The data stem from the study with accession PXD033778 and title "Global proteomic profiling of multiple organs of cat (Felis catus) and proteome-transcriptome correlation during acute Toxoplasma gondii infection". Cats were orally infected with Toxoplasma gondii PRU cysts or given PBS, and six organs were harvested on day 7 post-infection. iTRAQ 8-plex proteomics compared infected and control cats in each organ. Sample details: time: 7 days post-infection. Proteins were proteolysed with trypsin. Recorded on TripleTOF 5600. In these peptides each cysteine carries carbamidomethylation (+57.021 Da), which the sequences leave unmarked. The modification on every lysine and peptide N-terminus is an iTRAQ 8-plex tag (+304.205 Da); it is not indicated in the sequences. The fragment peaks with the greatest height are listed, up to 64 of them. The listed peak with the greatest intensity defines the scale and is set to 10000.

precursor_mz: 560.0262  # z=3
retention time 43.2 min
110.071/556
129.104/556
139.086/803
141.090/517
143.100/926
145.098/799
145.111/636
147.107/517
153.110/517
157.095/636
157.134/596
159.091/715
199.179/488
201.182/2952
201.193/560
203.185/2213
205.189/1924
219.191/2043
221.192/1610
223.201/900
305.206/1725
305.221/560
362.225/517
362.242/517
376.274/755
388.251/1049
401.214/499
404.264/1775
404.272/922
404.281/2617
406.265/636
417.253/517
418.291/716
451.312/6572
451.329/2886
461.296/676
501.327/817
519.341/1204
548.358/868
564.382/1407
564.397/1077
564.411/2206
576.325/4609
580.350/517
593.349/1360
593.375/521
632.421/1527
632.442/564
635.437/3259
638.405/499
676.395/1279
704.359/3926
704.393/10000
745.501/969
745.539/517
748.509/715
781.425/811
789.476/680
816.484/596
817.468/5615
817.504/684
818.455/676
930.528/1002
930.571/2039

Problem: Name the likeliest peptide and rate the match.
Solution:
1) VGDQILLAIK, very strong

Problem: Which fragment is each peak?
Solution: 404.28 [b1]; 451.31 [y1]; 461.30 [b2]; 564.40 [y2]; 576.33 [b3]; 635.44 [y3]; 704.39 [b4]; 748.51 [y4]; 789.48 [a5]; 817.47 [b5]; 930.57 [b6]

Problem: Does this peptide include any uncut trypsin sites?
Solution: The peptide contains none.